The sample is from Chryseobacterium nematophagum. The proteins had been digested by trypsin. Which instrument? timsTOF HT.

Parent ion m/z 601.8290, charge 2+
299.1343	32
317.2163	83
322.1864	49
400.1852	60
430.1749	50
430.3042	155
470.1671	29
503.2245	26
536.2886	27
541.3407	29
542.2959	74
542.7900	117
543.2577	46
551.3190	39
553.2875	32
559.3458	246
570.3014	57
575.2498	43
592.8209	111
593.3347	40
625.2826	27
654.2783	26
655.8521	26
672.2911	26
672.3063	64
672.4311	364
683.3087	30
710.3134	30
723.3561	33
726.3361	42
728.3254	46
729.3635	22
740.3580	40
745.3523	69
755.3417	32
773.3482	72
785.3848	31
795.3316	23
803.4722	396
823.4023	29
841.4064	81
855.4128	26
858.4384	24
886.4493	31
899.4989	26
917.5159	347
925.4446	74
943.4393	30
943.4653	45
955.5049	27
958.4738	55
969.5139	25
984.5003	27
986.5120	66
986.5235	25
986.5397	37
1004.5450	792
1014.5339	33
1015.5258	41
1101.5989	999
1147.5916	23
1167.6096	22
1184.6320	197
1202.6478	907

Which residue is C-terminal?
Lysine, symbol K.

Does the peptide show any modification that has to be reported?
No modifications to list.

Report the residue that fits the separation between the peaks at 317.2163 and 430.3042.
The interval measures 113.0879 and matches leucine or isoleucine (L/I), residue mass 113.0841.

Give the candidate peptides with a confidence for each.
TPSNMLELGIK
Estimated confidence: very strong

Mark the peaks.
317.2163,y3+
430.3042,y4+
559.3458,y5+
672.4311,y6+
803.4722,y7+
917.5159,y8+
1004.5450,y9+
1101.5989,y10+
400.1852,b4+
773.3482,b7+
886.4493,b8+
943.4653,b9+
541.3407,y5-H2O+
899.4989,y8-H2O+
986.5397,y9-H2O+
542.2959,y10-H2O++
542.7900,y10-NH3++
755.3417,b7-H2O+
925.4446,b9-H2O+
745.3523,a7+
858.4384,a8+
592.8209,precursor-H2O++
1202.6478,precursor+
299.1343,internal-PSN
430.1749,internal-PSNM
543.2577,internal-PSNML
672.3063,internal-PSNMLE